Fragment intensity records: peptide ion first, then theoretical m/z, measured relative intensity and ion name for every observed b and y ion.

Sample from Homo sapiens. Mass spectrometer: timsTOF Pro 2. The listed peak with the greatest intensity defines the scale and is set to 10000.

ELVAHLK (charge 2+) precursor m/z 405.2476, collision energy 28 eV
260.197,2115 [y2]
397.256,4551 [y3]
468.293,10000 [y4]
550.298,641 [b5]
567.361,5835 [y5]
663.382,705 [b6]
680.445,2693 [y6]

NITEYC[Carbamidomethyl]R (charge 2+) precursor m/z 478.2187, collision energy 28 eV
335.150,3799 [y2]
458.225,4341 [b4]
498.213,2791 [y3]
627.255,1628 [y4]
728.303,10000 [y5]
841.387,1628 [y6]

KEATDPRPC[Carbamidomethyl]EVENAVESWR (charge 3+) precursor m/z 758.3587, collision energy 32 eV
545.257,10000 [b5]
545.270,8491 [y9^2]
676.341,6440 [y5]
861.421,3699 [y7]
864.910,5615 [y14^2]
1072.987,6987 [y18^2]
1089.532,2054 [y9]

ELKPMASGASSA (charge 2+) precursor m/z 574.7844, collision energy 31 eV
550.247,1188 [y7]
670.359,990 [b6]
778.340,2377 [y9]
814.413,2673 [b8]
885.450,10000 [b9]
906.435,2971 [y10]
972.482,2377 [b10]

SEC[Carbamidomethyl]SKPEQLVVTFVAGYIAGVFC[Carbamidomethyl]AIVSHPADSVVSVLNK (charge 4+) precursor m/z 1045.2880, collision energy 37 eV
374.240,4131 [y3]
464.145,4021 [b4]
530.242,5542 [b9^2]
560.340,2717 [y5]
579.777,6089 [b10^2]
592.240,4238 [b5]
629.311,9346 [b11^2]
633.346,6631 [y12^2]
676.862,2827 [y13^2]
679.835,4131 [b12^2]
753.369,3044 [b13^2]
802.903,4238 [b14^2]
838.422,5435 [b15^2]
866.932,4673 [b16^2]
948.464,3914 [b17^2]
972.006,2717 [y18^2]
1005.006,5327 [b18^2]
1040.525,5762 [b19^2]
1050.051,4021 [y20^2]
1059.478,1196 [b9]
1069.035,2827 [b20^2]
1085.570,6089 [y21^2]
1118.570,2500 [b21^2]
1128.626,1087 [y11]
1142.112,8042 [y22^2]
1158.546,3804 [b10]
1223.644,4890 [y23^2]
1252.154,8042 [y24^2]
1257.614,5107 [b11]
1287.673,10000 [y25^2]
1337.207,5000 [y26^2]
1358.662,1305 [b12]
1457.230,2935 [b27^2]
1604.799,1087 [b14]

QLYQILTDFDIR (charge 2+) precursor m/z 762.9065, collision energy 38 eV
288.203,2842 [y2]
403.230,1366 [y3]
405.213,8306 [b3]
533.272,5303 [b4]
550.298,2350 [y4]
646.356,4373 [b5]
665.325,3005 [y5]
759.440,547 [b6]
766.373,6284 [y6]
879.457,10000 [y7]
992.541,3662 [y8]
1120.600,3442 [y9]
1122.583,1366 [b9]
1283.663,3333 [y10]
1396.747,2240 [y11]